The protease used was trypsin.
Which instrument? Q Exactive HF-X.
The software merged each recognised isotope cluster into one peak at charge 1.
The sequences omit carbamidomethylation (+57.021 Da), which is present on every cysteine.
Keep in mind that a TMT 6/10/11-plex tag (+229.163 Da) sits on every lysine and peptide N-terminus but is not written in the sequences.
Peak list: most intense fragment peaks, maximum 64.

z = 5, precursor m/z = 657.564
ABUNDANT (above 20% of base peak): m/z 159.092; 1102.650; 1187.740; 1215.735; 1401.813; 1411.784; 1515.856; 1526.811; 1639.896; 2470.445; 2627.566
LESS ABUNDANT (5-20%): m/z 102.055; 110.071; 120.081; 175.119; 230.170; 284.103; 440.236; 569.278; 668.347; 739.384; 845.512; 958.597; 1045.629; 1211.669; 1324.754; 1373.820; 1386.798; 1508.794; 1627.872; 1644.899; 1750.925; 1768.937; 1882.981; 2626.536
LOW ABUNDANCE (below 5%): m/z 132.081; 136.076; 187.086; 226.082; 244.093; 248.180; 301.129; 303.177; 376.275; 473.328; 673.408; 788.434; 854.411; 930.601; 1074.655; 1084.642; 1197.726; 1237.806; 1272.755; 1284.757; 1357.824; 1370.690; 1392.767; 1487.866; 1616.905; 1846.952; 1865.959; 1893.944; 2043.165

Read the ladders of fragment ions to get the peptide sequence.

The precursor m/z of 657.564 at charge 5+ translates to a neutral mass of 3282.784 Da.

y ions read from the C-terminal end; the starting point is water plus a proton (19.018):
y1 175.119: +156.101 = R
y2 303.177: +128.058 = Q
y3 440.236: +137.059 = H
y4 569.278: +129.042 = E
y5 668.347: +99.069 = V
y6 739.384: +71.037 = A
y7 854.411: +115.027 = D
y8 1211.669: +357.258 = K(+229.16)
y9 1324.754: +113.085 = L/I
y10 1411.784: +87.030 = S
y11 1526.811: +115.027 = D
y12 1639.896: +113.085 = L/I
y13 1768.937: +129.041 = E
y14 1882.981: +114.044 = N
The last y ion falls 1400.81 short of MH+, which corresponds to a gap (residues unknown)

b ions read from the N-terminal end; the starting point is a proton (1.007):
b? 845.512: +844.505 = a gap (residues unknown)
b? 958.597: +113.085 = L/I
b? 1045.629: +87.032 = S
b? 1102.650: +57.021 = G
b? 1215.735: +113.085 = L/I
b? 1401.813: +186.078 = W
b? 1515.856: +114.043 = N
b? 1644.899: +129.043 = E

Result: (844.505 Da)LSGLWNELDSLKDAVEHQR, incomplete where a mass is shown. Each L may be isoleucine.

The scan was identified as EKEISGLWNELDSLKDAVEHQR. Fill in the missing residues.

Gap 844.505 -> [+229.1629]-EK[+229.1629]E (844.506)
Total: 3282.782 Da calculated, 3282.784 Da from the precursor.

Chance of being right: 99%
Peak labels: 175.119 [y1], 303.177 [y2], 440.236 [y3], 569.278 [y4], 668.347 [y5], 739.384 [y6], 854.411 [y7], 1211.669 [y8], 1324.754 [y9], 1411.784 [y10], 1526.811 [y11], 1639.896 [y12], 1768.937 [y13], 1882.981 [y14], 845.512 [b3], 958.597 [b4], 1045.629 [b5], 1102.650 [b6], 1215.735 [b7], 1401.813 [b8], 1515.856 [b9], 1644.899 [b10], 1508.794 [y11-18], 1750.925 [y13-18], 1865.959 [y14-17], 1084.642 [b6-18], 1197.726 [b7-18], 1627.872 [b10-17], 930.601 [a4], 1074.655 [a6], 1187.740 [a7], 1373.820 [a8], 1487.866 [a9], 1616.905 [a10], 226.082 [internal NE-18], 244.093 [internal NE], 301.129 [internal WN], 673.408 [internal DSLK], 102.055 [Imm-E], 110.071 [Imm-H], 159.092 [Imm-W], 230.170 [whole tag]